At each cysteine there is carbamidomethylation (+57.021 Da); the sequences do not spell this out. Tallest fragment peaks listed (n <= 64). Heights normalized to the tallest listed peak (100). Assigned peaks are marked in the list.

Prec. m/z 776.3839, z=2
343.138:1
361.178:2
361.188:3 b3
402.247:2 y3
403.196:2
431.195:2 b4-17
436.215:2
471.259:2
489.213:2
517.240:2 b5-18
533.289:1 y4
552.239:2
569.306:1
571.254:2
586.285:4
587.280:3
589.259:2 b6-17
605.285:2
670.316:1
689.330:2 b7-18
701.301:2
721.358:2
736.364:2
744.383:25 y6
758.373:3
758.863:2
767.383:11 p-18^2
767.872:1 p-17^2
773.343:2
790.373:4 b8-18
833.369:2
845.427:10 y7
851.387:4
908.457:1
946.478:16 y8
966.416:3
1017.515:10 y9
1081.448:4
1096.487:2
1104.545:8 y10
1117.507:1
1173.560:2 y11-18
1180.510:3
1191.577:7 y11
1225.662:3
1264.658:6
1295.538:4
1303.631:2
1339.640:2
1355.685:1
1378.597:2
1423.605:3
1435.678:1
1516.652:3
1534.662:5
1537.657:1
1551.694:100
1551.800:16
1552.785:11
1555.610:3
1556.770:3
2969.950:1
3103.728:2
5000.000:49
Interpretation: VNFSSATTPNMVQR 0.99
Mods: none | Chemical formula: C65H106N20O22S | Calculated mass: 1550.7511 Da | Intensity explained: 28% | Bond coverage: 8 of 13 | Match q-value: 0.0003
Probable co-eluting peptide: KQDVDDDLADFDR [z=2] - b4 = 471.26, y4 = 552.24, b5 = 586.29, y6 = 736.36, y7 = 851.39, y8 = 966.42, y9 = 1081.45, y10 = 1180.51, y11 = 1295.54, y12 = 1423.61

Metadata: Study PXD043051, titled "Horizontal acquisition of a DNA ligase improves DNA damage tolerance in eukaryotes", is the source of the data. Biological source: Adineta vaga. Recorded for this sample: material: whole animal soluble protein extract. Proteins were proteolysed with trypsin. Data were collected on timsTOF Pro.